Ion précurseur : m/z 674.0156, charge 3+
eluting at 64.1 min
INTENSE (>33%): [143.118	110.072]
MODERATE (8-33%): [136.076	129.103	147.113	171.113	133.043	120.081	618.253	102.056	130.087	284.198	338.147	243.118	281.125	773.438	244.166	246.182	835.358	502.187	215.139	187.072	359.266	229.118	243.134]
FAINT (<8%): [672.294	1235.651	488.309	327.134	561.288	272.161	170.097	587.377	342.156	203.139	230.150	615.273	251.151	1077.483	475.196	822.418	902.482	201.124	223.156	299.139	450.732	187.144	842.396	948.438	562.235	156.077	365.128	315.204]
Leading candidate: AVC(cam)GFHLGYLEGEVELVK (firm, 99%)
Chemical formula: C92H142N22O27S | Precursor error: +5.6 ppm | Explained intensity: 71% | Bonds covered: 11 of 17 | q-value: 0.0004 | Protein's organism: Equus caballus | Order taken from the database: A1-V2, C3-H6, Y9-L10, G12-E13
Assigned peaks:
102.056 → immonium E
110.072 → immonium H
120.081 → immonium F
129.103 → y1-H2O
130.087 → y1-NH3
133.043 → immonium C(cam)
136.076 → immonium Y
143.118 → a2
147.113 → y1
171.113 → b2
187.072 → internal EG
201.124 → internal EV-CO
215.139 → internal LE-CO
223.156 → internal HL-CO
229.118 → internal EV
243.134 → internal LE
246.182 → y2
251.151 → internal HL
342.156 → internal GFH
359.266 → y3
365.128 → internal C(cam)GF
488.309 → y4
502.187 → internal C(cam)GFH
587.377 → y5
672.294 → b6
773.438 → y7
842.396 → b8
902.482 → y8
1235.651 → y11

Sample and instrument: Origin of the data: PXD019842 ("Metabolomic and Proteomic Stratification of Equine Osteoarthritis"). Sample species: Equus caballus. Conditions of this sample: material: synovial fluid; extract: ProteoMiner depleted. Digest: trypsin. Instrument used: Q Exactive.